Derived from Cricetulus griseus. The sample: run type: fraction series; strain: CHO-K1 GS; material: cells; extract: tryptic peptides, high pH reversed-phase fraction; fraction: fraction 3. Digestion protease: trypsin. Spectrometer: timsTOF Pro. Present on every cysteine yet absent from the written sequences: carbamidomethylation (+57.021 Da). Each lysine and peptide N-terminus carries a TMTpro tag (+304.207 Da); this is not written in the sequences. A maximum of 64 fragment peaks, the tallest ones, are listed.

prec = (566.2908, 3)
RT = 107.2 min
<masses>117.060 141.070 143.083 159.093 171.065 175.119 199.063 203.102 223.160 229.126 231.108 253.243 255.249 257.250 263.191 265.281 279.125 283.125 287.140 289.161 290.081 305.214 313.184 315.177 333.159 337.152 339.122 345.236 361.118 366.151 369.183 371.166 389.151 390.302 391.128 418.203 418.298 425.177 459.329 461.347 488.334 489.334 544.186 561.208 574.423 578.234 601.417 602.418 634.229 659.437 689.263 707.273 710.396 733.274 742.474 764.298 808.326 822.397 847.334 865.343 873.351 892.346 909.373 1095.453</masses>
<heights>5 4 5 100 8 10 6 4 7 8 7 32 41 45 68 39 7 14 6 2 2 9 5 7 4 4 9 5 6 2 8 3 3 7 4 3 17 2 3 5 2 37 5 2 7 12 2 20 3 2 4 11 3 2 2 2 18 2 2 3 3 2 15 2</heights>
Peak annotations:
  175.119 y1
  289.161 y2
  418.203 y3
  578.234 y4
  707.273 y5
  808.326 y6
  909.373 y7
  1095.453 y8
  418.298 b1
  489.334 b2
  602.418 b3
  561.208 y4-NH3
  689.263 y5-H2O
  892.346 y7-NH3
  390.302 a1
  574.423 a3
  203.102 TT internal
  290.081 EC internal
  391.128 TEC internal
  159.093 imm. W
  305.214 whole tag
Call: IAIWTTECENR [confident, 99%]
Mods: only the fixed ones
Formula: C67[13C]7H118N18[15N]2O23S
Monoisotopic mass: 1695.8575 Da
Share of listed intensity explained: 42%
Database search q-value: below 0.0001
Precursor neutral mass: 1695.851 Da
Stretches of unproven order: none